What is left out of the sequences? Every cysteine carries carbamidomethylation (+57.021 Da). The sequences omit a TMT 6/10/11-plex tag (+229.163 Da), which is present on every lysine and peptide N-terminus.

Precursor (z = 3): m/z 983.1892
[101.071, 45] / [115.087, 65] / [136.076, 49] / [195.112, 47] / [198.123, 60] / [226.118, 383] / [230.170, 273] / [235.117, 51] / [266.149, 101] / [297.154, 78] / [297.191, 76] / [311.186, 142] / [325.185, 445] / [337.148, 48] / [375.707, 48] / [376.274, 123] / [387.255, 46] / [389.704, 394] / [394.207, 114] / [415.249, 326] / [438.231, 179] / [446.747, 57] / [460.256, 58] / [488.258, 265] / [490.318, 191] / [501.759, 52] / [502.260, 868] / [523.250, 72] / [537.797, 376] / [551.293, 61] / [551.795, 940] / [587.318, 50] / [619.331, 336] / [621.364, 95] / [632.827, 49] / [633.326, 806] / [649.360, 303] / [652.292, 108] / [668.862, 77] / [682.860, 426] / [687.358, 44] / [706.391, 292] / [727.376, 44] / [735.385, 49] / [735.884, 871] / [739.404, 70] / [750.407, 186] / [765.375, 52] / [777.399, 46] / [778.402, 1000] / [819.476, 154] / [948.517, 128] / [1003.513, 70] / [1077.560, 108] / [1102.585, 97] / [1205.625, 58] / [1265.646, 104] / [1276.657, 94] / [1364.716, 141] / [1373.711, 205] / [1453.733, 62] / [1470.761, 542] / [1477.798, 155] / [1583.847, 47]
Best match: GQPHEPQVYVLPPAQEELSENK, probability 99%
Precursor mass error: -1.2 ppm | Bond coverage: 18 of 21 | Residues the ladder does not order: G1-Q2, P3-H4, S19-E20
Interpreted peaks:
* 376.27 = y1
* 490.32 = y2
* 706.39 = y4
* 819.48 = y5
* 948.52 = y6
* 1077.56 = y7
* 1205.63 = y8
* 1276.66 = y9
* 1373.71 = y10
* 687.36 = y10^2
* 1470.76 = y11
* 735.88 = y11^2
* 1583.85 = y12
* 415.25 = b2
* 649.36 = b4
* 325.19 = b4^2
* 778.40 = b5
* 389.70 = b5^2
* 438.23 = b6^2
* 1003.51 = b7
* 502.26 = b7^2
* 1102.59 = b8
* 551.80 = b8^2
* 1265.65 = b9
* 633.33 = b9^2
* 1364.72 = b10
* 682.86 = b10^2
* 1477.80 = b11
* 739.40 = b11^2
* 1453.73 = y11-17
* 727.38 = y11-17^2
* 387.26 = a2
* 621.36 = a4
* 750.41 = a5
* 195.11 = internal-PP
* 198.12 = internal-QP-28
* 226.12 = internal-QP
* 235.12 = internal-PH
* 266.15 = internal-PPA
* 297.15 = internal-PAQ
* 394.21 = internal-PPAQ
* 523.25 = internal-PPAQE
* 587.32 = internal-PQVYV
* 652.29 = internal-PPAQEE
* 101.07 = Q immonium
* 136.08 = Y immonium
* 230.17 = cleaved tag

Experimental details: The material is from Felis catus. Experimental condition: material: serum. Proteins were proteolysed with trypsin. These spectra were measured on Q Exactive.